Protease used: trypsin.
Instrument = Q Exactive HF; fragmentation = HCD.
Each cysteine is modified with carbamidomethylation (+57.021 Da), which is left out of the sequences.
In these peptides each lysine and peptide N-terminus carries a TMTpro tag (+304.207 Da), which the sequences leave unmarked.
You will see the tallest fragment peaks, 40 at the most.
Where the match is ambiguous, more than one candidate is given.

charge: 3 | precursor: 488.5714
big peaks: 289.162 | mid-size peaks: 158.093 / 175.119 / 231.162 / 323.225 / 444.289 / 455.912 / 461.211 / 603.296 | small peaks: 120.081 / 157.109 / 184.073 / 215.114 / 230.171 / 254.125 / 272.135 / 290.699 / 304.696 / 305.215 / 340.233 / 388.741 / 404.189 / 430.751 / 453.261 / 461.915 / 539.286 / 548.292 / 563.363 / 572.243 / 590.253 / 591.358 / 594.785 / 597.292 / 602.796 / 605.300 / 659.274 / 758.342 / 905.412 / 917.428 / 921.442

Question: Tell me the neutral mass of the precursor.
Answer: 1462.692 Da, where the mass equals 3 times (m/z − 1.00728).

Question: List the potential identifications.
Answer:
* RFVS(+79.97)EGDGGR [99%]

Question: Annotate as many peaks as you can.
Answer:
y1+ +R: 175.119
y3+ +GG: 289.162
y4+ +D: 404.189
y5+ +G: 461.211
y6+ +E: 590.253
b1++ +R: 231.162
b2++ +F: 304.696
y1-H2O+: 157.109
y1-NH3+: 158.093
y2-NH3+: 215.114
y3-NH3+: 272.135
y6-H2O+: 572.243
y7-H3PO4+: 659.274
y8-H3PO4+: 758.342
y9-H3PO4+: 905.412
b2-NH3+: 591.358
b4-H3PO4++: 388.741
b5-H3PO4++: 453.261
b7-H3PO4++: 539.286
prec-H3PO4+++: 455.912
F immonium: 120.081
tag ion: 305.215

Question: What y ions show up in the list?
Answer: y1, y3, y4, y5 and y6.

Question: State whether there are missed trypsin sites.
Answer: The sequence shows 1: after R1.

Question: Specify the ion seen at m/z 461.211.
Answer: The ion y5+ accounts for m/z 461.211: the last 5 residues (GDGGR), charge 1+.